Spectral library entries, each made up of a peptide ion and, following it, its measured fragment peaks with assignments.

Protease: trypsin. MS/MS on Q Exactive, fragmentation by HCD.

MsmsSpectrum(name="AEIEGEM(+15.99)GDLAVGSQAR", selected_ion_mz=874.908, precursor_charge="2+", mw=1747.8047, moz=np.array([173.0918,175.1189,201.0869,215.1390,243.1339,246.1565,314.1706,374.2148,443.2152,461.2481,518.2679,532.2854,617.3372,631.3524,646.8582,647.3521,688.3731,718.3325,774.8738,801.4571,811.3948,831.4718,857.4559,904.4619,916.4868,918.5110,973.5066,1005.5148,1056.5472,1120.5436,1191.6044,1218.6263,1242.6145,1249.5829,1292.6873,1293.7015,1306.6060,1404.7429,1435.6476,1436.6324]), intensity=np.array([1208,2229,4441,1183,1477,1189,2398,859,1119,1069,9999,1256,5013,1102,1004,1610,4445,800,1144,2616,4651,950,837,810,1413,1639,4481,940,934,2814,739,2666,1494,1181,884,1331,4867,6165,1900,927]), ion=["a2+","y1+","b2+","int(EI-CO)","int(EI)","y2+","b3+","y3+","b4+","y4+","y5+","","y6+","","","","y7+","y14++","y15++","y8+","","","","","y9+","","y10+","","y11-CH4SO+","y11+","","","y13-CH4SO+","y12+","","","y13+","","y14+",""])
Reliability: very high, 99%